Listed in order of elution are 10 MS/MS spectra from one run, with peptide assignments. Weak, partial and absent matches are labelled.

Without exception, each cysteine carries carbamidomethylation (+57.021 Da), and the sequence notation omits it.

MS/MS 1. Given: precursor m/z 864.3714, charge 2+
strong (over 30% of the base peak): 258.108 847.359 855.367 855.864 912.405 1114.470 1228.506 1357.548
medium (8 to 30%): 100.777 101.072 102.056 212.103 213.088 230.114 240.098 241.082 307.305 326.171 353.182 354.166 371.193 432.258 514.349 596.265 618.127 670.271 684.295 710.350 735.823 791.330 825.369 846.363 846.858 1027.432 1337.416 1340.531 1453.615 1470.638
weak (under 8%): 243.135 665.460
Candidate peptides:
- QEIENSDSDYDREK (99%)
Mods: none; Residues the ladder does not order: Q1-E2, Y10-D11, R12-E13
Assignments:
mz,ion
101.07,a1+
102.06,imm E
230.11,a2+
240.10,b2-H2O+
241.08,b2-NH3+
243.14,internal-EI
258.11,b2+
353.18,b3-H2O+
354.17,b3-NH3+
371.19,b3+
432.26,y3+
596.27,b5-H2O+
670.27,y11-H2O++
684.30,b6-NH3+
710.35,y5+
735.82,y12++
791.33,b13++
825.37,y6+
855.37,precursor-H2O++
855.86,precursor-NH3++
912.41,y7+
1027.43,y8+
1114.47,y9+
1228.51,y10+
1340.53,y11-NH3+
1357.55,y11+
1453.62,y12-NH3+
1470.64,y12+

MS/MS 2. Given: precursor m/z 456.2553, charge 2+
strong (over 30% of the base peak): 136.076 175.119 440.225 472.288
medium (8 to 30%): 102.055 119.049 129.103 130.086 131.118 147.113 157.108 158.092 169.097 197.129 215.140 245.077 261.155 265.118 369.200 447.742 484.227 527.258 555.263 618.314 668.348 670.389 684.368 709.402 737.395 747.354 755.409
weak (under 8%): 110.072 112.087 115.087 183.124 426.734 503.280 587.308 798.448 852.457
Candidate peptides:
- RAPDSPLR (99%)
Mods: none; Residues the ladder does not order: P3-D4, P6-L7
Assignments:
mz,ion
112.09,imm R-NH3
157.11,y1-H2O+
158.09,y1-NH3+
175.12,y1+
369.20,b7++
440.23,b4+
447.74,precursor-NH3++
472.29,y4+
527.26,b5+
684.37,y6+
709.40,a7+
737.40,b7+
755.41,y7+

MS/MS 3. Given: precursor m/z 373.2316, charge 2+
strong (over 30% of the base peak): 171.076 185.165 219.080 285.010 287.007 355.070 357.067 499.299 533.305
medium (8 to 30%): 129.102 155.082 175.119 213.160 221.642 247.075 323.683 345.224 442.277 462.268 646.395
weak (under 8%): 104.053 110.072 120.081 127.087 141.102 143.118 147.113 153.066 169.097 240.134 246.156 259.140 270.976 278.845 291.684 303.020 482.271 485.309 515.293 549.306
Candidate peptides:
- VIASVTR (95%)
Mods: none; Residues the ladder does not order: S4-T6
Assignments:
mz,ion
175.12,y1+
185.17,a2+
213.16,b2+
259.14,y2-NH3+
462.27,y4+
515.29,y5-H2O+
533.31,y5+
646.40,y6+

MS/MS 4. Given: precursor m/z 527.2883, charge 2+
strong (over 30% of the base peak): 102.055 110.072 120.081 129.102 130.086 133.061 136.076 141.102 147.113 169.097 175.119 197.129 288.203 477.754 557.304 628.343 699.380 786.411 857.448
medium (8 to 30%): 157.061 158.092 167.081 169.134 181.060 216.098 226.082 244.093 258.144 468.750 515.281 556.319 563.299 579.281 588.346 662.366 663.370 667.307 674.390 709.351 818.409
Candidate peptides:
- VPASAAGPDLR (99%)
Mods: none; Residues the ladder does not order: G7-D9
Assignments:
mz,ion
141.10,internal-PA-CO
158.09,y1-NH3+
169.10,internal-PA
169.13,a2+
175.12,y1+
197.13,b2+
288.20,y2+
468.75,y10-H2O++
477.75,y10++
557.30,y5+
628.34,y6+
699.38,y7+
786.41,y8+
857.45,y9+

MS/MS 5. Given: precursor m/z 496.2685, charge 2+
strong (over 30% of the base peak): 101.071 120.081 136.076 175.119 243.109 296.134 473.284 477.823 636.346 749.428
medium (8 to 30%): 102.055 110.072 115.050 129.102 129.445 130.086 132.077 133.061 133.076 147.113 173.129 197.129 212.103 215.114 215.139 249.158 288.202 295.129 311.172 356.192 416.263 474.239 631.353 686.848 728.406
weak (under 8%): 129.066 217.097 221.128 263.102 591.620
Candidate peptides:
- GGQLYGQLR (99%)
Mods: none; Residues the ladder does not order: none
Assignments:
mz,ion
101.07,imm Q
115.05,b2+
136.08,imm Y
175.12,y1+
215.11,a3+
243.11,b3+
288.20,y2+
356.19,b4+
416.26,y3+
473.28,y4+
636.35,y5+
749.43,y6+

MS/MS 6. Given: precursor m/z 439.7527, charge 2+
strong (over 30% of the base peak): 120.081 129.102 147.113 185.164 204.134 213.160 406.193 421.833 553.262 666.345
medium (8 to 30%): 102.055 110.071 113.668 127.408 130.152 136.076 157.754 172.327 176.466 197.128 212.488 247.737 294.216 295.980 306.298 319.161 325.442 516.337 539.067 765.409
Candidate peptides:
- IVLFSDGK (99%)
Mods: none; Residues the ladder does not order: none
Assignments:
mz,ion
120.08,imm F
129.10,y1-H2O+
147.11,y1+
185.16,a2+
204.13,y2+
213.16,b2+
319.16,y3+
406.19,y4+
553.26,y5+
666.35,y6+
765.41,y7+

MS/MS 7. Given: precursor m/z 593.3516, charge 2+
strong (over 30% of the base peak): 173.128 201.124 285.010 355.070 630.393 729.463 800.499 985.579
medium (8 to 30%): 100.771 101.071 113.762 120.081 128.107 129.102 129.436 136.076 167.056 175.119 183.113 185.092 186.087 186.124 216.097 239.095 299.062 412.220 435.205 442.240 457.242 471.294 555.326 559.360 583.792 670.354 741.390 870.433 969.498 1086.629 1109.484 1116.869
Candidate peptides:
- VTGQAVAAVLTR (99%)
Mods: none; Residues the ladder does not order: G3-Q4, A8-T11
Assignments:
mz,ion
101.07,imm Q
173.13,a2+
175.12,y1+
183.11,b2-H2O+
186.09,internal-GQ
201.12,b2+
457.24,b5+
471.29,y4-NH3+
559.36,y5+
630.39,y6+
729.46,y7+
800.50,y8+
985.58,y10+
1086.63,y11+

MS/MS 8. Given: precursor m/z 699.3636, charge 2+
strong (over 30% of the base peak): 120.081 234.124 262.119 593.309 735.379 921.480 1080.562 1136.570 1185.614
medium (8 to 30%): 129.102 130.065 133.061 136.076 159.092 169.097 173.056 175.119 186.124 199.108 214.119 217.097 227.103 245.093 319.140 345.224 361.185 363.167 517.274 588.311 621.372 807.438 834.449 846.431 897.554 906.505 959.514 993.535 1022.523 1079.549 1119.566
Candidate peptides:
- VAM[Oxidation]SSVADYLAVR (90%)
Mods: oxidation on M3; Residues the ladder does not order: V1-M3, A7-D8, Y9-L10, A11-V12
Assignments:
mz,ion
136.08,imm Y
175.12,y1+
345.22,y3+
621.37,y5+
807.44,y7+
906.51,y8+
993.54,y9+
1080.56,y10+

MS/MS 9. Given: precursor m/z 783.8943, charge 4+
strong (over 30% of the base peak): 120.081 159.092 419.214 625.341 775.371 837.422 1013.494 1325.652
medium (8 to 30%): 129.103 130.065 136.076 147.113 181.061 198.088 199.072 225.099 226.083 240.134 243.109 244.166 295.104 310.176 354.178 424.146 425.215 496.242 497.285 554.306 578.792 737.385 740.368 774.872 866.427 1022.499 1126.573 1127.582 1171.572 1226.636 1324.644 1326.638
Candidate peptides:
- FSDPSKPNGQIWTGVIGSPAANAPDAGPPQR (60%)
Assignments:
mz,ion
120.08,imm F
159.09,imm W
240.13,internal-PAA
354.18,internal-PAAN
419.21,y8++
425.22,internal-PAANA
497.29,y4+
554.31,y5+
625.34,y6+
740.37,y7+
837.42,y8+
1022.50,y10+
1171.57,b11+

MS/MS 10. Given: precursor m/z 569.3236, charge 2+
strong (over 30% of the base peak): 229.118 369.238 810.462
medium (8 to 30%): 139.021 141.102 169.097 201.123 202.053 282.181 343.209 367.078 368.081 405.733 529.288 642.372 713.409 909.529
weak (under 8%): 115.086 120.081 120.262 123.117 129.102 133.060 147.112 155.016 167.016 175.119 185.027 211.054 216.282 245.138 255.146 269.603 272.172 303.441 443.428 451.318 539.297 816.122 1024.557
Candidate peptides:
- LDVPALWAPR (99%)
Mods: none; Residues the ladder does not order: none
Assignments:
mz,ion
141.10,internal-PA-CO
169.10,internal-PA
175.12,y1+
201.12,a2+
229.12,b2+
255.15,y2-NH3+
272.17,y2+
282.18,internal-PAL
343.21,y3+
405.73,y7++
529.29,y4+
539.30,internal-PALWA
642.37,y5+
713.41,y6+
810.46,y7+
909.53,y8+
1024.56,y9+

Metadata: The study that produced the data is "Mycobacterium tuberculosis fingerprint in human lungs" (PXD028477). Species in the dataset: Homo sapiens and Mycobacterium tuberculosis H37Rv. Proof-of-concept study testing whether pulmonary tuberculosis can be diagnosed from exhaled breath condensate (EBC) by detecting Mycobacterium tuberculosis lipids, lipoarabinomannan and proteins. Label-free proteomics compared individual EBCs from smear-positive adult TB patients and culture- or smear-positive children with healthy adults, healthy children and adults with bacterial pneumonia, and followed some children during anti-TB treatment. The proteins had been digested by trypsin. Acquired on Q Exactive HF-X.